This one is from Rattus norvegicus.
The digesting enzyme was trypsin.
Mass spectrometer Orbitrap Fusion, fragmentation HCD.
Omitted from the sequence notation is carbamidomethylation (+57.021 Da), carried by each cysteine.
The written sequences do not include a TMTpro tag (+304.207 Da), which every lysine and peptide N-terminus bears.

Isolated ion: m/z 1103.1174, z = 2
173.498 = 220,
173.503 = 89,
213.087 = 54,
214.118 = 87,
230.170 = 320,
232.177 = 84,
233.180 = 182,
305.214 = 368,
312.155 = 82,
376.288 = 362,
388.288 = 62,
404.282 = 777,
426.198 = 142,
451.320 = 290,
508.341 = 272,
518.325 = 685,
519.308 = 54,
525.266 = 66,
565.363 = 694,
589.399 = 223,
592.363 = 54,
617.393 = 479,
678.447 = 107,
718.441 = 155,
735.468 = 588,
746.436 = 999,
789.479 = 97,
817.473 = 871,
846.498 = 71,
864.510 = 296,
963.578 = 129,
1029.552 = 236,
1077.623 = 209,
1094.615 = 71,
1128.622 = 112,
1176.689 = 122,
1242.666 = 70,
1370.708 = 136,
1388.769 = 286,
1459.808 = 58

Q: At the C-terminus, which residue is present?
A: The residue is lysine (K).

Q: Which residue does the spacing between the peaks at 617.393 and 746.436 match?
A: The residue matching the gap of 129.043 is glutamate (E), residue mass 129.043.

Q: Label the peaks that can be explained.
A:
451.320,y1 +K
508.341,y2 +G
565.363,y3 +G
678.447,y4 +L
735.468,y5 +G
864.510,y6 +E
963.578,y7 +V
1077.623,y8 +N
1176.689,y9 +V
1388.769,y11 +PD
1459.808,y12 +A
404.282,b1 +V
518.325,b2 +N
617.393,b3 +V
746.436,b4 +E
817.473,b5 +A
1029.552,b7 +PD
1128.622,b8 +V
1242.666,b9 +N
718.441,y5-NH3
846.498,y6-H2O
376.288,a1
589.399,a3
789.479,a5
1094.615,precursor-NH3++
213.087,int PD
214.118,int NV
312.155,int PDV
426.198,int PDVN
525.266,int PDVNV
305.214,cleaved tag

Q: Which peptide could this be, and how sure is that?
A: VNVEAPDVNVEGLGGK
Conf.: near certain, 99%

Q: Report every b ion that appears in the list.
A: b1, b2, b3, b4, b5, b7, b8 and b9.